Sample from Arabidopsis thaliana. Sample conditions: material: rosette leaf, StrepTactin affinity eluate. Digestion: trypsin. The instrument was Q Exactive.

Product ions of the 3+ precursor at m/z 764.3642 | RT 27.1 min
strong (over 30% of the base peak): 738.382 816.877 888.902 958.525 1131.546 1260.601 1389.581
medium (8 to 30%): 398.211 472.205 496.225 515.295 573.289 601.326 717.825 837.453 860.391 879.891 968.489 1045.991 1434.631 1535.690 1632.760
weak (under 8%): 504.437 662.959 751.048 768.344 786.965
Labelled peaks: b4-H2O at 398.211, y5 at 601.326, y11++ at 717.825, y6 at 738.382, y12++ at 768.344, y13++ at 816.877, y7 at 837.453, y14++ at 860.391, y15-H2O++ at 879.891, y15++ at 888.902, y8 at 968.489, y18++ at 1045.991, y9 at 1131.546, y10 at 1260.601, y11 at 1434.631, y12 at 1535.690, y13 at 1632.760
Likeliest peptide: TVTNVGSPTC[+71.0371]EYMVHVEEPK
Certainty: fairly high, 90%
PTMs: propionamide on C10 | Elemental formula: C98H155N25O34S2 | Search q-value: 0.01 | Neutral mass: 2290.071 Da | Order taken from the database: T1-V2, T3-V5, V16-K20